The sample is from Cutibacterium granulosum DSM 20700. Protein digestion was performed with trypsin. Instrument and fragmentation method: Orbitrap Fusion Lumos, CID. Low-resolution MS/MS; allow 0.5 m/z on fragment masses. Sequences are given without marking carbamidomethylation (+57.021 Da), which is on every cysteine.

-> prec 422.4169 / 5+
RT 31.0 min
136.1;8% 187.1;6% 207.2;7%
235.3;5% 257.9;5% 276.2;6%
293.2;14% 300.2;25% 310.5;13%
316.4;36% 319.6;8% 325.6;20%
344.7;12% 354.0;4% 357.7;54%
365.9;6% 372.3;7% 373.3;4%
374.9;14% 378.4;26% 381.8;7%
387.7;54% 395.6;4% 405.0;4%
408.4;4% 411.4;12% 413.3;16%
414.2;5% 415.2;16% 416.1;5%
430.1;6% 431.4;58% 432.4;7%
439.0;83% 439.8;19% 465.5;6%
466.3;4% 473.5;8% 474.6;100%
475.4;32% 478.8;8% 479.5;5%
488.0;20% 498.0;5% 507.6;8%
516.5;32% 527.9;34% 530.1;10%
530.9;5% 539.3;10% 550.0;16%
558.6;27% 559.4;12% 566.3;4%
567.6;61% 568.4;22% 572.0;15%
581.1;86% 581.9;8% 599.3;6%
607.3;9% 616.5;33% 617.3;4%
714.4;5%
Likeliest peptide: FKHTPHLLGEAYN[Deamidated]WHTR (0.98)
Elemental formula: C98H138N28O25
Calculated monoisotopic mass: 2107.0388 Da
Error: +4.4 ppm
Backbone bonds with an ion: 8 of 16
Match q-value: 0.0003
Residues the ladder does not order: F1-H6, W14-R17
Fragment assignments: 136.1 immonium Y; 300.2 y4^2; 325.6 b8^3; 344.7 b9^3; 357.7 y5^2; 374.9 b6^2; 387.7 b10^3; 411.4 b11^3; 413.3 y3 or b3; 431.4 b7^2; 478.8 b8-H2O^2; 488.0 b8^2; 516.5 b9^2; 539.3 y8^2; 567.6 y9^2; 572.0 b10-H2O^2; 581.1 b10^2; 599.3 y4; 607.3 b11-H2O^2; 616.5 b11^2; 714.4 y5